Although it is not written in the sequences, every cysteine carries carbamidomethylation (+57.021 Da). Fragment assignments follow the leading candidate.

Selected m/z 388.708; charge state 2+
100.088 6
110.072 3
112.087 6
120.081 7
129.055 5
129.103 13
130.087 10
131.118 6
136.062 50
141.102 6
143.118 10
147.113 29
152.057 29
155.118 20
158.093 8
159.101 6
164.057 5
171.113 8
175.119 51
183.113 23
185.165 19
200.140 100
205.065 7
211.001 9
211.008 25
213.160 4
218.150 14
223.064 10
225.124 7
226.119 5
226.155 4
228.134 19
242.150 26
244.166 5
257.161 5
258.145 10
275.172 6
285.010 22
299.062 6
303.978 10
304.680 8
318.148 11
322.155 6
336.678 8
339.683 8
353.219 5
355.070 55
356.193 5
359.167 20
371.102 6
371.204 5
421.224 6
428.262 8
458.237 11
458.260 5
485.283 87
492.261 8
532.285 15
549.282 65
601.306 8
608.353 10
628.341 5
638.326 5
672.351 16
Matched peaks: 175.119 y1 +R | 322.155 y2 +M[+15.9949] | 421.224 y3 +V | 492.261 y4 +A | 549.282 y5 +G | 228.134 b2 +NL | 356.193 b4 +GA | 158.093 y1-NH3 | 428.262 y4-CH4SO | 485.283 y5-CH4SO | 200.140 a2 | 257.161 a3 | 242.150 int(LGA) | 318.148 int(AVM[+15.9949]) | 112.087 R-NH3 immonium
Assignment: NLGAVM[+15.9949]R, 99%
Modified residues: oxidation on M6; Calculated mass: 775.4011 Da; Intensity explained: 41%; Source protein: rRNA methyltransferase 1, mitochondrial (Mrm1, Q99J25)

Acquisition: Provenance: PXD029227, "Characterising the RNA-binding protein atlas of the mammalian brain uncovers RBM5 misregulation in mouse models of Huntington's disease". Species: Mus musculus. Sample conditions: material: brain hemisphere dissociated cells; genotype: wild type (R6/2 littermate); treatment: UV cross-linked (254 nm); extract: oligo(dT) pull-down of RNA-bound peptides; method: Q Exactive HF, C18 nanoLC, DDA. The digesting enzyme was trypsin. The fragments were produced by HCD.